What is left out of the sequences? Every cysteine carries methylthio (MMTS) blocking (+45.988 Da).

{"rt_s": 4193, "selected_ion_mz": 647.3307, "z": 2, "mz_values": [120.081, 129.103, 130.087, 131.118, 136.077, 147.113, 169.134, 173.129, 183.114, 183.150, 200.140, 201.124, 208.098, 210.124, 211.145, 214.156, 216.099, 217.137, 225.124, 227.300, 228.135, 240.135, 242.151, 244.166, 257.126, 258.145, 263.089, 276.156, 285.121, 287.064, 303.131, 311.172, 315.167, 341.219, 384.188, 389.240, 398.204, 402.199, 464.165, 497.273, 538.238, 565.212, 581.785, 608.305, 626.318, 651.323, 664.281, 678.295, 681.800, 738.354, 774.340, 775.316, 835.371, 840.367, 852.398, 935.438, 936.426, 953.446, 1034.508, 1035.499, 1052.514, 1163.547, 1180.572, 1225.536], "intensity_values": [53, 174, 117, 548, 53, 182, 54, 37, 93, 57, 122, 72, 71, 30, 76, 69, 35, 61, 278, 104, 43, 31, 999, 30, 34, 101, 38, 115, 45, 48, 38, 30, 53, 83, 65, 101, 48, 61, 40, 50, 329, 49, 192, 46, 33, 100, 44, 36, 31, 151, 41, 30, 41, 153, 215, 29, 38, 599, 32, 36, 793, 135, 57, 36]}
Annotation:
y1 +K 147.113
y2 +E 276.156
y3 +I 389.240
y4 +C 538.238
y5 +I 651.323
y6 +S 738.354
y7 +N 852.398
y8 +T 953.446
y9 +V 1052.514
y10 +Q 1180.572
b2 +IQ 242.151
b3 +V 341.219
y1-18 129.103
y1-17 130.087
y2-18 258.145
y7-17 835.371
y8-18 935.438
y8-17 936.426
y9-18 1034.508
y10-17 1163.547
y10-18^2+ 581.785
b2-17 225.124
b6-17 626.318
a2 214.156
internal VT-28 173.129
internal VT-18 183.114
internal QV-28 200.140
internal VT 201.124
internal TN 216.099
internal QV 228.135
internal IC 263.089
internal TNS-18 285.121
internal TNS 303.131
internal VTN 315.167
internal VTNS 402.199
internal NSIC 464.165
Sequences that fit: {"IQVTNSICIEK": "99%"}
Modifications: only the fixed ones; Calculated monoisotopic mass: 1292.6468 Da; Precursor mass error: +0.0 ppm; Matched intensity: 74%; Bonds covered: 10 of 10; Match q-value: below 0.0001; Residues whose order the peaks leave open: none

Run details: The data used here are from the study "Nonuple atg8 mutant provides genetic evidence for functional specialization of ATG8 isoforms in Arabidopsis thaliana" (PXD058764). The sample material stems from Arabidopsis thaliana. Sample details: strain: Col-0; material: seedlings, 7-day-old; extract: streptavidin pull-down of biotinylated proteins, on-bead trypsin digest. Protein digestion was performed with trypsin. Note that the data were acquired on Orbitrap Exploris 480 with HCD fragmentation.